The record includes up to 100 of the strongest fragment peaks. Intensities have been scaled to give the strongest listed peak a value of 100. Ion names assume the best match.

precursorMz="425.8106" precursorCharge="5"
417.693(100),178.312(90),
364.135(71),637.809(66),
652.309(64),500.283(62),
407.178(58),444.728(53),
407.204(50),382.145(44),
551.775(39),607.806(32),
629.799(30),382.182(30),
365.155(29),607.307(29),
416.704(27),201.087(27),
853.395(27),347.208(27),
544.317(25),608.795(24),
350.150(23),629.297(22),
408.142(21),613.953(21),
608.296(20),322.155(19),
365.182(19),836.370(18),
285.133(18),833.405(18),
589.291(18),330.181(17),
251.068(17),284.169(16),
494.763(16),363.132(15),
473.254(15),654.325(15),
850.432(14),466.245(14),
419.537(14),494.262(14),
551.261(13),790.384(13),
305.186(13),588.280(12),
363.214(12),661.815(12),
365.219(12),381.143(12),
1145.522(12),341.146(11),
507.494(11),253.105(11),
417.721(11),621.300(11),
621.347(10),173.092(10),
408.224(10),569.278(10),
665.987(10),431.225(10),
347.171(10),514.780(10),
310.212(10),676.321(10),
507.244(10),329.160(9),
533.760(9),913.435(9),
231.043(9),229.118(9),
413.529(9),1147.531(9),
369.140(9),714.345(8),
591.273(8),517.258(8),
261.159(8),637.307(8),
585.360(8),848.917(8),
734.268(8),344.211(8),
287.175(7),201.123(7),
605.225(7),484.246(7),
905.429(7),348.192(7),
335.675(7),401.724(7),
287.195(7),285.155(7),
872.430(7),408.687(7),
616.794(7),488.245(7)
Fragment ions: 613.953 c_17+++ | 589.291 c_7 | 473.254 c_10++ | 790.384 c_15++ | 588.280 c_12++ | 661.815 c_13++ | 665.987 c_18+++ | 431.225 c_5 | 676.321 z_5 | 533.760 z_8++ | 591.273 z_9++ | 287.195 z_2 | 285.155 b_4 | 488.245 c_6
Potential peptides:
1. VGGAEGTKLDDDFKEMERK: 90%
PTMs: none; Precursor error: +0.4 ppm; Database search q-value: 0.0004; Taxon: Homo sapiens

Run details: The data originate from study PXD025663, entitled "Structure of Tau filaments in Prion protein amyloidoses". Source organism: Homo sapiens. Recorded for this sample: material: frontal cortex; clinical group: Alzheimer disease; extract: sarkosyl-insoluble Tau fraction. The protease here was trypsin. The peptide ions were fragmented by EThcD; the mass spectrometer was Orbitrap Fusion Lumos.